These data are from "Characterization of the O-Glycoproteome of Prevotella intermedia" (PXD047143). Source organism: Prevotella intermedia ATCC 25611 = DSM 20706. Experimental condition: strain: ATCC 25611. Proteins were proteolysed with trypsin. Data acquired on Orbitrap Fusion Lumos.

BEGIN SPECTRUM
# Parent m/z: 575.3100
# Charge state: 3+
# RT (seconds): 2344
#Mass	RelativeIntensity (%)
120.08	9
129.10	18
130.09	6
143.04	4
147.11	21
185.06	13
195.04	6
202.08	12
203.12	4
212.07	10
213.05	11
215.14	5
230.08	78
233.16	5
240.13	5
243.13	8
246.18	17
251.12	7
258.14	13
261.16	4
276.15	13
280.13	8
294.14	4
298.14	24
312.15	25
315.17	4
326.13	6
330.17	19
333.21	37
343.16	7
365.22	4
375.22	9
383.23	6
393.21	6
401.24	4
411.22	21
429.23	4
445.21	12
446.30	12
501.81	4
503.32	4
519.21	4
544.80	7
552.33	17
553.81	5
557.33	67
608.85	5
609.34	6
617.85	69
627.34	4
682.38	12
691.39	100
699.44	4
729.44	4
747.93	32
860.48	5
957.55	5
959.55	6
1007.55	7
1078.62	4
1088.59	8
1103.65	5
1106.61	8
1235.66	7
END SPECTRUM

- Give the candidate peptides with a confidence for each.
  DNIFMTFRPVKVEK - almost certain, 99%

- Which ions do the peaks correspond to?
  147.11 is y(1), 276.15 is y(2), 375.22 is y(3), 503.32 is y(4), 699.44 is y(6), 501.81 is y(8)^2, 1103.65 is y(9), 552.33 is y(9)^2, 617.85 is y(10)^2, 691.39 is y(11)^2, 747.93 is y(12)^2, 230.08 is b(2), 343.16 is b(3), 129.10 is y(1)-H2O, 130.09 is y(1)-NH3, 258.14 is y(2)-H2O, 608.85 is y(10)-H2O^2, 682.38 is y(11)-H2O^2, 212.07 is b(2)-H2O, 213.05 is b(2)-NH3, 326.13 is b(3)-NH3, 202.08 is a(2), 315.17 is a(3), 233.16 is internal-IF-CO, 261.16 is internal-IF, 120.08 is imm(F), 609.34 is y(10)-H2O^2 M+1

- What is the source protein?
  Carboxypeptidase-like regulatory domain-containing protein (PIOMA14_II_0683, A0A0S3UP14), residues 566 to 579; the same sequence is also encoded elsewhere (other genes: 13).

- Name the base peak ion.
  m/z 691.39: y(11)^2, the last 11 residues (FMTFRPVKVEK), charge 2+.

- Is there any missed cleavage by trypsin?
  The missed-cleavage count is 1, with no cut after K11.

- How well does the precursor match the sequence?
  The deviation from the calculated m/z of 575.3115 is -2.6 ppm.